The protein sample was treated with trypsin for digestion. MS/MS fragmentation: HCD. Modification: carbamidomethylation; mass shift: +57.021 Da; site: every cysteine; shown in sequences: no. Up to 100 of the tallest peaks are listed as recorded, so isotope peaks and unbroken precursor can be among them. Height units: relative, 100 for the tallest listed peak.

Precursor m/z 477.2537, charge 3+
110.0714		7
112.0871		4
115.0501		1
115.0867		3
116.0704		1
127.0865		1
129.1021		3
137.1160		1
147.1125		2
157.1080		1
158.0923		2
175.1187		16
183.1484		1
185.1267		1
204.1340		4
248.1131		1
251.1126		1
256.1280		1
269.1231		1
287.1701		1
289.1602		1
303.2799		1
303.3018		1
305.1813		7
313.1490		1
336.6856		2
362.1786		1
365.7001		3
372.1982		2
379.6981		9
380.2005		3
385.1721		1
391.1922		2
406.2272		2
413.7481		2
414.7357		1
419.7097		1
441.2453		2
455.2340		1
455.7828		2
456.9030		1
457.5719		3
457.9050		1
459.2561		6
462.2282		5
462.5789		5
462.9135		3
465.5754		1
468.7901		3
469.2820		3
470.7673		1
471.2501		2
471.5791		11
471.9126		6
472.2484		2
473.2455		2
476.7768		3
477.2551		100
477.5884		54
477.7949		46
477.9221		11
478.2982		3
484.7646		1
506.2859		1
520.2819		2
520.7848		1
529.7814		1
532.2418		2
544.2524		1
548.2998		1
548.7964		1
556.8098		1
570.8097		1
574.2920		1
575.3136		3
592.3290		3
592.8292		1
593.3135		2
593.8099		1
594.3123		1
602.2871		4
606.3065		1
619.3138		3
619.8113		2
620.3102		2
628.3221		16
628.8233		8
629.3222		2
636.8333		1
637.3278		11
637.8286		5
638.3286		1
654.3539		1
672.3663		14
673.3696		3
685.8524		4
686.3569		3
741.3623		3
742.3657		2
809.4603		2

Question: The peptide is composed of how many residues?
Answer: 12 residues in total.

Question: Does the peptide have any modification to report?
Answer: Nope.

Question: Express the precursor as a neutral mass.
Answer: That works out to 1428.739 Da: (m/z − 1.00728) × 3.

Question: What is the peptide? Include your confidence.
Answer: RSQTERPLATDR (confidence 99%)

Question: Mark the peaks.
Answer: 112.09 = immonium R-NH3, 157.11 = y1-H2O, 158.09 = y1-NH3, 175.12 = y1, 185.13 = int(LA), 336.69 = y6 2+, 372.20 = b3, 379.70 = b6 2+, 380.20 = b6 2+ iso1, 391.19 = y3, 406.23 = y7-NH3 2+, 414.74 = y7 2+, 419.71 = b7-NH3 2+, 455.23 = b4-H2O, 462.23 = y4, 471.25 = p-H2O 3+, 471.58 = p-NH3 3+, 471.91 = p-NH3 3+ iso1, 472.25 = p-NH3 3+ iso2, 473.25 = b4, 477.26 = p 3+, 477.59 = p 3+ iso1, 477.92 = p 3+ iso2, 484.76 = b8 2+, 520.28 = b9 2+, 520.78 = b9 2+ iso1, 529.78 = y9 2+, 570.81 = b10 2+, 574.29 = a5, 575.31 = y5, 602.29 = b5, 619.31 = b11-H2O 2+, 619.81 = b11-H2O 2+ iso1, 620.31 = b11-H2O 2+ iso2, 628.32 = b11 2+, 628.82 = b11 2+ iso1, 629.32 = b11 2+ iso2, 637.33 = y11 2+, 637.83 = y11 2+ iso1, 638.33 = y11 2+ iso2, 654.35 = y6-H2O, 672.37 = y6, 673.37 = y6 iso1, 741.36 = b6-NH3, 742.37 = b6-NH3 iso1

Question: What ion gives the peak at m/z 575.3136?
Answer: m/z 575.3136 is identified as y5, representing the last 5 residues (LATDR), charge 1+.